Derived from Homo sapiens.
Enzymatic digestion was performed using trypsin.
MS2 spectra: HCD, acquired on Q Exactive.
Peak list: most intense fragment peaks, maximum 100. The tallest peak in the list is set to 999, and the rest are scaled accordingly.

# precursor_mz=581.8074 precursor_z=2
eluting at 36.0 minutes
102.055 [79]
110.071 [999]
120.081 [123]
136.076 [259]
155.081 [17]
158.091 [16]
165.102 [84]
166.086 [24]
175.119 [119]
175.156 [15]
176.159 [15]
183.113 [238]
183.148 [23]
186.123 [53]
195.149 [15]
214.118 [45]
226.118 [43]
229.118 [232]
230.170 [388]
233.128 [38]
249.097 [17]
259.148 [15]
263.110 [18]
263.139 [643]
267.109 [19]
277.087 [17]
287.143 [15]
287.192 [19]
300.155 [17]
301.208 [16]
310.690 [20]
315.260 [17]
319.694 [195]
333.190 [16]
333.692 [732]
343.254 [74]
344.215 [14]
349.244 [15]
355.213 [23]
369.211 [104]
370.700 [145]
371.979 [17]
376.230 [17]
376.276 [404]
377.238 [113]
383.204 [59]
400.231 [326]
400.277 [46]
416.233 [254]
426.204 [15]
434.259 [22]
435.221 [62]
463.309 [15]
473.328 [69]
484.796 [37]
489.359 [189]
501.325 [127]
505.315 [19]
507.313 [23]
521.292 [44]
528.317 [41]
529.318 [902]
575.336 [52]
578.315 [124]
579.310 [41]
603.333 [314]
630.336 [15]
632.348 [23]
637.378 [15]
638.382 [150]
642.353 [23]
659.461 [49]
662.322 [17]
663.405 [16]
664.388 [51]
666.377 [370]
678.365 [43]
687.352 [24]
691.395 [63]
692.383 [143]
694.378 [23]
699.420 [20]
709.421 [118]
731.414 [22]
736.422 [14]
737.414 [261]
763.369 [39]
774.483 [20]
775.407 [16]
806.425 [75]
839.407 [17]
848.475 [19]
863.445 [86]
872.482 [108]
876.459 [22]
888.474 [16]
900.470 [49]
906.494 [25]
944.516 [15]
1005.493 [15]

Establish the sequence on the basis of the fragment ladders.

Precursor record: m/z 581.8074 | charge 2+ | neutral mass 1161.600 Da.

The y ions, taken from the C-terminus, build up from water plus a proton (19.018):
y1 166.086: +147.068 = F
y2 263.139: +97.053 = P
y3 426.204: +163.065 = Y
From: last y ion; to: whole peptide (MH+); difference: 736.40 = an unassigned stretch

The b-ion series, read from the N-terminus, with a start of 1.007 (one proton):
b1 343.254: +342.247 = L/I with the terminal +229.16
b2 400.277: +57.023 = G
b3 529.318: +129.041 = E
b4 666.377: +137.059 = H
b5 737.414: +71.037 = A
b6 900.470: +163.056 = Y
Spacing between the final b ion and MH+ minus water: 244.13 = a gap, perhaps F + P, or L/I + M

[+229.1629]-LGEHAYPF is the matched peptide, and its calculated mass is 1161.602 Da. Note that the steps do not separate L from I.

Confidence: firm
Assignments: y1+ 166.086; y2+ 263.139; y3+ 426.204; b1+ 343.254; b2+ 400.277; b3+ 529.318; b4+ 666.377; b4++ 333.692; b5+ 737.414; b5++ 369.211; b6+ 900.470; a1+ 315.260; a3+ 501.325; a4+ 638.382; a5+ 709.421; a6+ 872.482; internal EH-H2O 249.097; internal EH 267.109; immonium E 102.055; immonium H 110.071; immonium F 120.081; immonium Y 136.076; whole tag 230.170